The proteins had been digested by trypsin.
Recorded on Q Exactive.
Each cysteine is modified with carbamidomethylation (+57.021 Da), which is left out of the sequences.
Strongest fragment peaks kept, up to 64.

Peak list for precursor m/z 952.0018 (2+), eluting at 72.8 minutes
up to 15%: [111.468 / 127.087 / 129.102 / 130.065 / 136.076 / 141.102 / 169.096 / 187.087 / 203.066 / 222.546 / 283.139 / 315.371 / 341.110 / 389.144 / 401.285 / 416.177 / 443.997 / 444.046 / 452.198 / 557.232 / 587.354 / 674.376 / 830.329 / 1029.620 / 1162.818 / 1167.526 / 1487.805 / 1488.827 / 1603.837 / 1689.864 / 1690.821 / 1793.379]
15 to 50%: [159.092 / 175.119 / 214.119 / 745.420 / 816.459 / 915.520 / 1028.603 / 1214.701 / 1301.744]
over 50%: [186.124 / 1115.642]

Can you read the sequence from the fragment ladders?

Given a precursor m/z of 952.0018 and a charge of 2+, the neutral mass equals 1901.989 Da.

Starting from water plus a proton (19.018), the y series reads from the C-terminus:
y1 175.119: +156.101 = R
y3 401.285: +226.166 = a gap consistent with L/I + L/I
y? 587.354: +186.069 = maybe W, or A + D, or E + G; order not shown
y? 674.376: +87.022 = S
y? 745.420: +71.044 = A
y? 816.459: +71.039 = A
y? 915.520: +99.061 = V
y? 1028.603: +113.083 = L/I
y? 1115.642: +87.039 = S
y? 1214.701: +99.059 = V
y? 1301.744: +87.043 = S
y? 1487.805: +186.061 = W
y? 1689.864: +202.059 = maybe A + M, or D + S; order not shown
Spacing between the final y ion and MH+: 213.13 = maybe G + R; order not shown

Series: b; read from: N-terminus; start: a proton (1.007):
b2 214.119: +213.112 = maybe G + R, or N + V; order not shown
b4 416.177: +202.058 = maybe A + M, or D + S; order not shown

What the steps support is [gap 213.112][gap 202.058]WSVSLVAAS[gap 186.069][gap 226.166]R; they leave the rest open. L = Leu or Ile.

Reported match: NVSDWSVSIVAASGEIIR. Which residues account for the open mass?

213.112: NV, 213.111 by calculation
202.058: SD, 202.059 by calculation
186.069: GE, 186.064 by calculation
226.166: II, 226.168 by calculation
Total: 1901.985 Da calculated, 1901.989 Da from the precursor.

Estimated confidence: 99%
Annotated peaks:
y1 +R 175.119
y3 +II 401.285
y5 +GE 587.354
y6 +S 674.376
y7 +A 745.420
y8 +A 816.459
y9 +V 915.520
y10 +I 1028.603
y11 +S 1115.642
y12 +V 1214.701
y13 +S 1301.744
y14 +W 1487.805
y16 +SD 1689.864
b2 +NV 214.119
b4 +SD 416.177
b3-H2O 283.139
a2 186.124
int. SD 203.066
int. SDW 389.144
Imm-W 159.092